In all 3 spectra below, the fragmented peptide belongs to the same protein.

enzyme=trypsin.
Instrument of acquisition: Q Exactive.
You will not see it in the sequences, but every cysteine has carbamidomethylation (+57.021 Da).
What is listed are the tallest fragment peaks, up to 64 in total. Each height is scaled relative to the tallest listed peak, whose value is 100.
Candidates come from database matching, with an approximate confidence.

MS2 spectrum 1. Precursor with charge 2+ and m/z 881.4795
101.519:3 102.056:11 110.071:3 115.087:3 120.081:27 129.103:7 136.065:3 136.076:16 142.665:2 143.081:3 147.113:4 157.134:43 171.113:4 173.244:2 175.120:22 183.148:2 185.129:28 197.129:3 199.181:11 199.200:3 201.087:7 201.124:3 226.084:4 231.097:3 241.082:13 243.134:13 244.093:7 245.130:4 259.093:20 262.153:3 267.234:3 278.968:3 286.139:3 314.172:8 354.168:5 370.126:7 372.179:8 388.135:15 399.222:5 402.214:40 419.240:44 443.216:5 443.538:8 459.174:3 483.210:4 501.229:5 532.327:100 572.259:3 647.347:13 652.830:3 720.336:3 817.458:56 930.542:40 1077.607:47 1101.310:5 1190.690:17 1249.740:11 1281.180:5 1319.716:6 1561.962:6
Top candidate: AIEEELFIGLDIPFR
Certainty: 99%
Other possibilities: nothing close
Matched peaks: 102.056 = imm(E), 120.081 = imm(F), 157.134 = a2, 171.113 = int IG, 175.120 = y1, 185.129 = b2, 231.097 = int EE-28, 241.082 = int EE-18, 243.134 = int IE, 245.130 = int PF, 259.093 = int EE, 286.139 = int GLD, 314.172 = b3, 354.168 = int IEE-18, 370.126 = int EEE-18, 372.179 = int IEE, 388.135 = int EEE, 399.222 = int IGLD, 402.214 = y3-17, 419.240 = y3, 443.216 = b4, 532.327 = y4, 572.259 = b5, 647.347 = y5, 817.458 = y7, 930.542 = y8, 1077.607 = y9, 1190.690 = y10, 1319.716 = y11

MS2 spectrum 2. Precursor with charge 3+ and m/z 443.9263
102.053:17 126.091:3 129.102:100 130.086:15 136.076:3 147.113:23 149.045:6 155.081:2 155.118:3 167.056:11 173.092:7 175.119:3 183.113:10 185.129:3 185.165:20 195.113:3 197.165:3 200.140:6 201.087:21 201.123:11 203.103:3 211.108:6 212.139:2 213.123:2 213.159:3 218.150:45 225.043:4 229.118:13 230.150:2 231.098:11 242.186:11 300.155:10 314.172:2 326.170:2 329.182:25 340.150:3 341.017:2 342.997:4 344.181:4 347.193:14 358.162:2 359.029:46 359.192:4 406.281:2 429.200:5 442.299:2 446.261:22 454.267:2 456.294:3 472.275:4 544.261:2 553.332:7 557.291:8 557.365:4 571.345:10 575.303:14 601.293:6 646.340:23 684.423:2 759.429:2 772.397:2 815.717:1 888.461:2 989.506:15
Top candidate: VLKTEIAEVEAK
Certainty: 99%
Other possibilities: nothing close
Matched peaks: 129.102 = y1-18, 130.086 = y1-17, 147.113 = y1, 173.092 = int AE-28, 185.129 = int IA, 185.165 = a2, 200.140 = y2-18, 201.087 = int AE, 201.123 = y2-17, 203.103 = int TE-28, 211.108 = int EV-18, 212.139 = int KT-18, 213.159 = b2, 218.150 = y2, 229.118 = int EV, 230.150 = int KT, 231.098 = int TE, 242.186 = int LK, 300.155 = int AEV, 314.172 = int EIA, 326.170 = int TEI-18, 329.182 = y3-18, 340.150 = int EVE-18, 344.181 = int TEI, 347.193 = y3, 358.162 = int EVE, 359.192 = int KTE, 429.200 = int AEVE, 442.299 = b4, 446.261 = y4, 472.275 = int LKTE, 553.332 = b5-18, 557.291 = y5-18, 571.345 = b5, 575.303 = y5, 646.340 = y6, 684.423 = b6, 759.429 = y7, 888.461 = y8, 989.506 = y9

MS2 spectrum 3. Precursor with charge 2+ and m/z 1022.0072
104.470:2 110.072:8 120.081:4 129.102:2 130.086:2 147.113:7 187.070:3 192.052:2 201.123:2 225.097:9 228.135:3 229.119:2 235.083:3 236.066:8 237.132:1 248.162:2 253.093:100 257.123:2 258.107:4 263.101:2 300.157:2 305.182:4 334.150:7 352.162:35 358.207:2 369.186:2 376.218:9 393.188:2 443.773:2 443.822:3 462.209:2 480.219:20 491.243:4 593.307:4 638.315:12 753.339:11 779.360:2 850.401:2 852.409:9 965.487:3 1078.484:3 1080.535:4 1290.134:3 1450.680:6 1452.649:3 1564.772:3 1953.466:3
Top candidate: DHVQLGEALDIVDFDAGTK
Certainty: 99%
Other possibilities: nothing close
Matched peaks: 110.072 = imm(H), 120.081 = imm(F), 129.102 = y1-18, 130.086 = y1-17, 147.113 = y1, 187.070 = int GE, 201.123 = int LD-28, 225.097 = a2, 228.135 = int VQ, 229.119 = int LD, 235.083 = b2-18, 248.162 = y2, 253.093 = b2, 258.107 = int GEA, 263.101 = int DF, 300.157 = int LGE, 305.182 = y3, 334.150 = b3-18, 352.162 = b3, 358.207 = y4-18, 376.218 = y4, 462.209 = b4-18, 480.219 = b4, 491.243 = y5, 593.307 = b5, 638.315 = y6, 753.339 = y7, 779.360 = b7, 850.401 = b8, 852.409 = y8, 965.487 = y9, 1080.535 = y10, 1450.680 = y14

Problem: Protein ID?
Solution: Serine--tRNA ligase (serS, A0A0B7GRK3, Treponema phagedenis).

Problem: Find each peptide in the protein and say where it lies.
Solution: VLKTEIAEVEAK (80-91), DHVQLGEALDIVDFDAGTK (141-159), AIEEELFIGLDIPFR (306-320).

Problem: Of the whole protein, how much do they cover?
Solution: Coverage = 46/429 residues = 11%.